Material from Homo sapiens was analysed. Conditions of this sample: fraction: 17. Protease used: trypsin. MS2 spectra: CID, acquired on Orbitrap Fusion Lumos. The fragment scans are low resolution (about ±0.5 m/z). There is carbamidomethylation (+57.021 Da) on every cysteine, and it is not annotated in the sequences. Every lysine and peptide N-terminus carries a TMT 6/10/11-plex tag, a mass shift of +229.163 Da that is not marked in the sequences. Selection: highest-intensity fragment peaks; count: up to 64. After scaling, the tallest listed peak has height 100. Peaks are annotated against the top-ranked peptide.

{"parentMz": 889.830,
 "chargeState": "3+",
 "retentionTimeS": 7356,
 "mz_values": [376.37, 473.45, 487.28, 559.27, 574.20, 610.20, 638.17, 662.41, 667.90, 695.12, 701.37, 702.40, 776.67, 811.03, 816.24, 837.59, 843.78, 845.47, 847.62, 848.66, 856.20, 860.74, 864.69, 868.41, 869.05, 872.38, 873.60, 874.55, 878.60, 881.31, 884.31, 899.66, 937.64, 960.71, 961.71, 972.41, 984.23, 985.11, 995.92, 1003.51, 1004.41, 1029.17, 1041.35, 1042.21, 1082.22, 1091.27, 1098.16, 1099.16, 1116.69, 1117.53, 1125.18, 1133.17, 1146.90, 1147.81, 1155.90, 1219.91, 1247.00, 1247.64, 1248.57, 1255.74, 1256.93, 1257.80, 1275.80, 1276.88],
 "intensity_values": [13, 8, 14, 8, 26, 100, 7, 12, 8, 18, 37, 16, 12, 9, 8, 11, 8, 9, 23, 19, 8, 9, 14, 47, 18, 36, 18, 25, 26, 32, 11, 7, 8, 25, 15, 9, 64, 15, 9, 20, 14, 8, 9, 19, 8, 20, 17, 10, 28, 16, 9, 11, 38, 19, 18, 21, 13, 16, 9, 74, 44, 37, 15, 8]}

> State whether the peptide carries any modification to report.
No modification to report.

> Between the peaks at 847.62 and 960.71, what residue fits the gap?
The residue mass of leucine or isoleucine (L/I) is 113.08, which matches the gap of 113.09.

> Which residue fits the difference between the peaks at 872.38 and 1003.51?
Subtraction gives 131.13, which matches the residue mass of methionine (M) (131.04).

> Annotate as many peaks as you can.
y(1) +K 376.37 | y(3) +NK 847.62 | y(4) +I 960.71 | y(6) +EW 1275.80 | y(8)^2 +YL 776.67 | y(12)^2 984.23 | y(14)^2 +VD 1091.27 | y(15)^2 +E 1155.90 | b(2) +QE 487.28 | b(4) +VD 701.37 | b(6) +NG 872.38 | b(7) +M 1003.51 | b(8) +L 1116.69 | b(8)^2 559.27 | b(12)-18^2 845.47 | y(7)^2 or y(13)^3 695.12 | y(5) or b(15)^2 1146.90 | b(4) isotope 702.40 | y(4) isotope 961.71 | b(7) isotope 1004.41 | b(8) isotope 1117.53 | y(6) isotope 1276.88

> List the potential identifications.
QEVDNGMLYLEWINKK
Confidence in the match: 99%
Lower-ranked matches: n/a

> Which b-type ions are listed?
b2, b4, b6, b7 and b8.

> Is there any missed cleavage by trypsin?
1, located after K15.

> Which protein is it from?
Apoptotic protease-activating factor 1 (APAF1, O14727), residues 586 to 601.

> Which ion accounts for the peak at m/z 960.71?
The signal at m/z 960.71 is annotated y(4): the last 4 residues (INKK), charge 1+.